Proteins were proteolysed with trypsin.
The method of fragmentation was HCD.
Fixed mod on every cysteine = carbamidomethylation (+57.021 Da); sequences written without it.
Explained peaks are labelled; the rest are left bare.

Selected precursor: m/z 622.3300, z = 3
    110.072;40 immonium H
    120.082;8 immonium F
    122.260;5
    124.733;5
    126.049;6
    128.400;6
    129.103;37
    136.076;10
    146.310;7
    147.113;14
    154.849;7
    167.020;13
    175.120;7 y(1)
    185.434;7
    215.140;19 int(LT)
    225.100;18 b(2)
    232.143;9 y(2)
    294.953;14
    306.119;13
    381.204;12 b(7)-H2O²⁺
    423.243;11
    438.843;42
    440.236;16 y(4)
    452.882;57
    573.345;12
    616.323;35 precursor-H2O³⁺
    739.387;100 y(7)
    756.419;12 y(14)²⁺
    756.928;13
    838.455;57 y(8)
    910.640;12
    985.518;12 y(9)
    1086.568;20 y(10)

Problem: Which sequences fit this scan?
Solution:
1. HSEPSKLTFVGELAHGR (99%)

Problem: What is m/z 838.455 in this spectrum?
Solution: The signal at m/z 838.455 corresponds to y(8), namely the last 8 residues (VGELAHGR), charge 1+.

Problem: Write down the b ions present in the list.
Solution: b2.